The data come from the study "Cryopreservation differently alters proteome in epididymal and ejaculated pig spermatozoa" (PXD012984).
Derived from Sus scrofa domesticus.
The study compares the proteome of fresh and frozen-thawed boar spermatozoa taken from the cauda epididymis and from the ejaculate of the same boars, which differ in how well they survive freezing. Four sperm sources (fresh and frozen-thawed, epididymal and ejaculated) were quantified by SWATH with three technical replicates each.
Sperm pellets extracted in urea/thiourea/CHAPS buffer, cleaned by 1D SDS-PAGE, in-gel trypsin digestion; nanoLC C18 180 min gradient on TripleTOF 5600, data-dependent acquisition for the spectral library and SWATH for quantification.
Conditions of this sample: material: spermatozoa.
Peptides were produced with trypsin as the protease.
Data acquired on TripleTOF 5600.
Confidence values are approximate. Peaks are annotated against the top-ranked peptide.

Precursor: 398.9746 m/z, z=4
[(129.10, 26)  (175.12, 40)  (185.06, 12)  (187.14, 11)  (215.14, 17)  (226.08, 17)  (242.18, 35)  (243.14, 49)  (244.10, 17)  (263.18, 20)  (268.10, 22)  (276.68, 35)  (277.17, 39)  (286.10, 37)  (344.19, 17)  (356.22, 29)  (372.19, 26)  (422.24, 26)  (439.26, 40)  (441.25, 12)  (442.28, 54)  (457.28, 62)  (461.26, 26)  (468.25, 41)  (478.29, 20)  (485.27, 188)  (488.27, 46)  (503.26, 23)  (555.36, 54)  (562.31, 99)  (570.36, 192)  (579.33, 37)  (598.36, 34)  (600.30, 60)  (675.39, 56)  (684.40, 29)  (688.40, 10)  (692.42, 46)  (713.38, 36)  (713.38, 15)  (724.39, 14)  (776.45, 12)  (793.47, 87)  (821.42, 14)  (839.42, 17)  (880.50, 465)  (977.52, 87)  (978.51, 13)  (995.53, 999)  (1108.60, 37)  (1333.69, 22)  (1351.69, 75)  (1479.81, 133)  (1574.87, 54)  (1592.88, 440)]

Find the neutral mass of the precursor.
Taking the proton mass 1.00728 off the m/z and then multiplying by 4 gives 1591.869 Da.

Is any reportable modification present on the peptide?
No reportable modification.

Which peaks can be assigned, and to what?
175.12 y1 +R, 478.29 y3 +FR, 579.33 y4 +T, 692.42 y5 +L, 793.47 y6 +T, 880.50 y7 +S, 995.53 y8 +D, 1108.60 y9 +I, 1351.69 y11 +NE, 1479.81 y12 +K, 242.18 b2 +IK, 356.22 b3 +N, 485.27 b4 +E, 243.14 b4(2+), 598.36 b5 +I, 713.38 b6 +D, 461.26 y3-NH3, 562.31 y4-NH3, 675.39 y5-NH3, 776.45 y6-NH3, 977.52 y8-H2O, 978.51 y8-NH3, 1333.69 y11-H2O, 468.25 b4-NH3, 457.28 a4, 1592.88 parent, 187.14 internal TL-CO, 215.14 internal TL, 372.19 internal KNE

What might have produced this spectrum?
- IKNEIDSTLTFRR | 0.99